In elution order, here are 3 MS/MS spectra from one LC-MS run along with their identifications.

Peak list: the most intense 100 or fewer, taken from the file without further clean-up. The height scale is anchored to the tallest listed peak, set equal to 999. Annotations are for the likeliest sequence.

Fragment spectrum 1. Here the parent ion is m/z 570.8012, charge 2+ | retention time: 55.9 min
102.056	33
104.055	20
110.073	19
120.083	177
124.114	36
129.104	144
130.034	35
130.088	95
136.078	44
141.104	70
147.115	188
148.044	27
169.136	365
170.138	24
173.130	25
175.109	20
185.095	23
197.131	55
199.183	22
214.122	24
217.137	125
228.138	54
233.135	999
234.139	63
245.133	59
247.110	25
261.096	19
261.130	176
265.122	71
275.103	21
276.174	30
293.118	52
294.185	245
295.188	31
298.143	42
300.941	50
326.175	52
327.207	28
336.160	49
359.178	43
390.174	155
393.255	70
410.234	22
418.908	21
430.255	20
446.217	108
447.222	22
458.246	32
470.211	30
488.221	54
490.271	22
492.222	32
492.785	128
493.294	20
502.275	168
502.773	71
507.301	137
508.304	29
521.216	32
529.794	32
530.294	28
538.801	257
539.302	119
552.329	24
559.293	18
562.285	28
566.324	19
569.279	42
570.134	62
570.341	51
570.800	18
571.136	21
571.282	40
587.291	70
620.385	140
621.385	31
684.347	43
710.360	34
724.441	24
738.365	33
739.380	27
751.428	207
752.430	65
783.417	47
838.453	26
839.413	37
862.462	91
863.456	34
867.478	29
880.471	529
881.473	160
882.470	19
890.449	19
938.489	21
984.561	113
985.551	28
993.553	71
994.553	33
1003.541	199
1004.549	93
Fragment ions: 147.115 = y1; 294.185 = y2; 393.255 = y3; 507.301 = y4; 620.385 = y5; 751.428 = y6; 880.471 = y7; 993.553 = y8; 261.130 = b2; 390.174 = b3; 521.216 = b4; 129.104 = y1-H2O; 130.088 = y1-NH3; 276.174 = y2-H2O; 490.271 = y4-NH3; 862.462 = y7-H2O; 197.131 = b2-CH4SO; 326.175 = b3-CH4SO; 684.347 = b6-CH4SO; 783.417 = b7-CH4SO; 233.135 = a2; 538.801 = precursor-CH4SO²⁺; 562.285 = precursor-NH3²⁺; 570.800 = precursor²⁺; 214.122 = NV internal; 228.138 = LN internal; 245.133 = ML internal; 261.096 = EM internal; 327.207 = LNV internal; 359.178 = MLN internal; 458.246 = MLNV internal; 488.221 = EMLN internal; 102.056 = immonium E; 104.055 = immonium M; 120.083 = immonium F; 234.139 = a2+i; 295.188 = y2+i; 508.304 = y4+i; 539.302 = precursor-CH4SO²⁺+i; 621.385 = y5+i; 752.430 = y6+i; 881.473 = y7+i; 882.470 = y7+2i; 994.553 = y8+i
Call: M[Oxidation]IEMLNVFK
Certainty: 99%
Other candidates: -

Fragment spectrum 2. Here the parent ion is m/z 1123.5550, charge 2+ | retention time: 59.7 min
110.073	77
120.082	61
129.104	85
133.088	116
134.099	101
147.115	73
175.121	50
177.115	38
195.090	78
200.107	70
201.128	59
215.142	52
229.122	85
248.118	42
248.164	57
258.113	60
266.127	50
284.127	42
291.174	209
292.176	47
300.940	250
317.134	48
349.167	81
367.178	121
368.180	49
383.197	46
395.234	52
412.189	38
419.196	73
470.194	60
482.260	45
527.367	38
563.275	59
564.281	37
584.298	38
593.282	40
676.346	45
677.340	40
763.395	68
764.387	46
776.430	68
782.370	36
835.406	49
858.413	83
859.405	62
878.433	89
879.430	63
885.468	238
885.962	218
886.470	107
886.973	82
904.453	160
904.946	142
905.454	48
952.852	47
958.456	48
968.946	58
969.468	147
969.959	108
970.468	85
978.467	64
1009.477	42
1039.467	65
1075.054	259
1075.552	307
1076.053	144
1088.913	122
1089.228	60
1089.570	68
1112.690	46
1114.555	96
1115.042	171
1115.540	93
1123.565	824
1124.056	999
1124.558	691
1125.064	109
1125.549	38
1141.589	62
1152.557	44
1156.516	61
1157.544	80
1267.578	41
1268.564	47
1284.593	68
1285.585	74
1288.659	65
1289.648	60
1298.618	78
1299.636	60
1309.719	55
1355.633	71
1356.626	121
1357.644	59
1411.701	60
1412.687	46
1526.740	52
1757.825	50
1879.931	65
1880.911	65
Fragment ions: 175.121 = y1; 1298.618 = y11; 1411.701 = y12; 1879.931 = y16; 195.090 = b2; 266.127 = b3; 367.178 = b4; 593.282 = b6; 835.406 = b8; 248.118 = b3-H2O; 349.167 = b4-H2O; 1114.555 = precursor-H2O²⁺; 1115.042 = precursor-NH3²⁺; 110.073 = immonium H; 120.082 = immonium F; 368.180 = b4+i; 1115.540 = precursor-NH3²⁺+i
Call: HGATPEEILGTFDEMQTTLR
Certainty: 90%
Other candidates: -

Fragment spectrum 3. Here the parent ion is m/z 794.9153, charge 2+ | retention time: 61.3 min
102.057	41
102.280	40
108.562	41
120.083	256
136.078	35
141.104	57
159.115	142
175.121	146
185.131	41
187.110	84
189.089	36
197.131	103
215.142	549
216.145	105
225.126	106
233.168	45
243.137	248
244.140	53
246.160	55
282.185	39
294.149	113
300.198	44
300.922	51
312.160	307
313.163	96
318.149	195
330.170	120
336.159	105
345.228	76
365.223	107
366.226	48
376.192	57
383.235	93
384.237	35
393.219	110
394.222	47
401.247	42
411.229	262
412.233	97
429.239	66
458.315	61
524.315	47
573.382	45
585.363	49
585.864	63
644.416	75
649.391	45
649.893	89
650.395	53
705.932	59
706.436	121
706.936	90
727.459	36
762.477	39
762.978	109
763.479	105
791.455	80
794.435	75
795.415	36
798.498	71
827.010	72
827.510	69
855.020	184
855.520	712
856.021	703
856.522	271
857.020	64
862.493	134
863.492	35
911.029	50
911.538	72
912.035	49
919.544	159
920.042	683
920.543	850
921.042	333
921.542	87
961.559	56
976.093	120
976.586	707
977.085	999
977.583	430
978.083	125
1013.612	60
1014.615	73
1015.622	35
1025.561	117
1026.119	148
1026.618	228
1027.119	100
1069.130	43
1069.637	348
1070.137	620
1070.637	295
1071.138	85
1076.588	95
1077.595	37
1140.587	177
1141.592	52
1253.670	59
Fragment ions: 175.121 = y1; 246.160 = y2; 345.228 = y3; 458.315 = y4; 644.416 = y6; 791.455 = y7; 862.493 = y8; 1025.561 = y9; 1140.587 = y10; 1253.670 = y11; 189.089 = b2; 336.159 = b3; 727.459 = y7-CH4SO; 798.498 = y8-CH4SO; 961.559 = y9-CH4SO; 1076.588 = y10-CH4SO; 318.149 = b3-H2O; 120.083 = immonium F; 136.078 = immonium Y; 863.492 = y8+i; 1077.595 = y10-CH4SO+i; 1141.592 = y10+i
Call: TSFLDYAM[Oxidation]SVIVAR
Certainty: 90%
Other candidates: -

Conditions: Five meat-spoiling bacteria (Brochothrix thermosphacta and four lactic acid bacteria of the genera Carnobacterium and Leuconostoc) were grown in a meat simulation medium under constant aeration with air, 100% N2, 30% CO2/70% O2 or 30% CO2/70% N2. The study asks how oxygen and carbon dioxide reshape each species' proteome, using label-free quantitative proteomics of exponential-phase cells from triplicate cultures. Recorded for this sample: material: bacterial cells; medium: meat simulation medium; time: exponential growth phase. Proteins were digested with trypsin. For these measurements the instrument was Q Exactive HF-X and fragmentation was done by HCD.